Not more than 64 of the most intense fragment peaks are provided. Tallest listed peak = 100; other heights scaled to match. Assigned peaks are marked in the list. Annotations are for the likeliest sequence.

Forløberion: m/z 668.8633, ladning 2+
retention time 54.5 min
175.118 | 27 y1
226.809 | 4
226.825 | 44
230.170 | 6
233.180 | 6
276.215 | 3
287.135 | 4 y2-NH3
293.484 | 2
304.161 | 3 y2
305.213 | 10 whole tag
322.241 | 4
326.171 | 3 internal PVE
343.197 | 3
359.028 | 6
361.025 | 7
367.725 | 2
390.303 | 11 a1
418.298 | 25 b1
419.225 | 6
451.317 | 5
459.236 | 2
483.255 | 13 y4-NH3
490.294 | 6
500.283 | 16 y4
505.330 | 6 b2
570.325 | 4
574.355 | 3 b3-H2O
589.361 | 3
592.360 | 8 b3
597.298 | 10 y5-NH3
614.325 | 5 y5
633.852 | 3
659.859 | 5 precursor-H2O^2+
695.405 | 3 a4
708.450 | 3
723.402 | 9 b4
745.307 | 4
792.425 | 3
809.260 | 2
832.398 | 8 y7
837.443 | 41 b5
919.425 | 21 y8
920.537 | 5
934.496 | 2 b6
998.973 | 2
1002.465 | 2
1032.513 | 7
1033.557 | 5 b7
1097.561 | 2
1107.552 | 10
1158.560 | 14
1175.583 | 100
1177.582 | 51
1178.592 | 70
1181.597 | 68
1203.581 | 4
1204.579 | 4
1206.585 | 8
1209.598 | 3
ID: (tmtpro)-LSSMNPVER
Confidence in the match: 99%
Modifications: a TMTpro tag on the N-terminus | Precursor mass error: -1.6 ppm | Matched intensity: 33% | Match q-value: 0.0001 | Residues the ladder does not order: none

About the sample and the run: Digestion protease: trypsin. MS used: Orbitrap Fusion Lumos.